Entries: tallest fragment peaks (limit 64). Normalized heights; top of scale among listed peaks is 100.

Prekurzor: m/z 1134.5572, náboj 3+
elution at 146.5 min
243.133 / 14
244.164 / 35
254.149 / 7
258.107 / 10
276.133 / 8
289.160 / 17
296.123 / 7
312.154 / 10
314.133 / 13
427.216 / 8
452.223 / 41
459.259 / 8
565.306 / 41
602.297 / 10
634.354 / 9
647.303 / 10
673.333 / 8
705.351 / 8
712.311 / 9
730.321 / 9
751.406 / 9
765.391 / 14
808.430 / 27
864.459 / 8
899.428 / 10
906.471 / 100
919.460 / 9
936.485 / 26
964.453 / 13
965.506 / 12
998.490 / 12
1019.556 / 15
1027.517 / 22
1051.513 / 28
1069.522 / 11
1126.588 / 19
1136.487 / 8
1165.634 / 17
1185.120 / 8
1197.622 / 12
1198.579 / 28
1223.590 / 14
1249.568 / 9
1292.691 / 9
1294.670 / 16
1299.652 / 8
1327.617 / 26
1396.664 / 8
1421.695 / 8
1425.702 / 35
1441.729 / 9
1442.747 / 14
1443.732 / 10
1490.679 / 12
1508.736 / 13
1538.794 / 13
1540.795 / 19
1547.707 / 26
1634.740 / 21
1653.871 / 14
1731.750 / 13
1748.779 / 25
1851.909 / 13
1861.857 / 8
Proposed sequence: KPPNFGDASIVATELLNSGYEFDQGSVIYNR
Probability correct: 0.99
Mods: none
Formula: C152H229N39O50
Calculated monoisotopic mass: 3400.6575 Da
Precursor mass error: -2.3 ppm
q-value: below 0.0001
Marked peaks: y(4) (565.306), y(3) (452.223), y(9) (1051.513), y(10) (1198.579), y(7) (808.430), y(11) (1327.617), y(13) (1547.707), y(8) (936.485), y(15) (1748.779), b(10) (1027.517), y(14) (1634.740), b(15) (1540.795), b(11) (1126.588), y(2) (289.160), int EL (243.133), b(16) (1653.871), y(15)-NH3 (1731.750), y(12) (1490.679), b(12) (1197.622), y(6) (751.406), y(8)-NH3 (919.460), y(16) (1861.857), b(14)-H2O(2+) (705.351)

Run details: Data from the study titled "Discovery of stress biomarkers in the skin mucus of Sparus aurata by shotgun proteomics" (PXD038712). Sample source (organism): Sparus aurata. Sample conditions: material: skin mucus; treatment: hypoxia. Digest: trypsin. MS instrument: Q Exactive.